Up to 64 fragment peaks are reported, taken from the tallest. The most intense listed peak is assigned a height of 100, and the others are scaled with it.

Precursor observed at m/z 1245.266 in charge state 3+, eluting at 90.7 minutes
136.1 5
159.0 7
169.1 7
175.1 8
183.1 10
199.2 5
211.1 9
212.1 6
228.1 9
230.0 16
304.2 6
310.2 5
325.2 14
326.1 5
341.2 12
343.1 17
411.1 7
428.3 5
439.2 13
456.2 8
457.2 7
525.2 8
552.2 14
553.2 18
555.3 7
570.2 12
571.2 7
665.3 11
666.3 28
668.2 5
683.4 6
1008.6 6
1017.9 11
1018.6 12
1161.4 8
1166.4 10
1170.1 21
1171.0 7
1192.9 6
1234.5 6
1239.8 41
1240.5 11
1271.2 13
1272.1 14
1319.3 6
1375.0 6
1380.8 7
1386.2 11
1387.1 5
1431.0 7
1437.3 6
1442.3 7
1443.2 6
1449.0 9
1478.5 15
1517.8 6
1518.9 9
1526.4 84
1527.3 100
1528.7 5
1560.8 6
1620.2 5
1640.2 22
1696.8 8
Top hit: QTLINIPALNDSDSEVEDISEIESNRSFSPEER - 0.90
Modifications: none; Intensity explained: 41%; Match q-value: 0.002; Source protein: Tight junction protein 2 (Tjp2, Q9Z0U1); Protein positions: 367-399; Residues the ladder does not order: Q1-T2, P7-D11, S12-D13, S14-E31
Fragment annotation:
175.1 → y1
304.2 → y2
1170.1 → y20++
1271.2 → y22++
1526.4 → y27++
1017.9 → y27+++
1640.2 → y29++
230.0 → b2
343.1 → b3
456.2 → b4
570.2 → b5
683.4 → b6
325.2 → b3-H2O
439.2 → b4-NH3
552.2 → b5-H2O
553.2 → b5-NH3
665.3 → b6-H2O
666.3 → b6-NH3
428.3 → a4

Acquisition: The sample was prepared from Mus musculus. The sample: strain: Swiss; material: brain synaptic membrane fraction; time: postnatal day 15; extract: co-immunoprecipitation, on-bead tryptic digest. Cleavage enzyme: trypsin. Acquired on Orbitrap Fusion with HCD. Fragment m/z values are accurate only to about 0.5.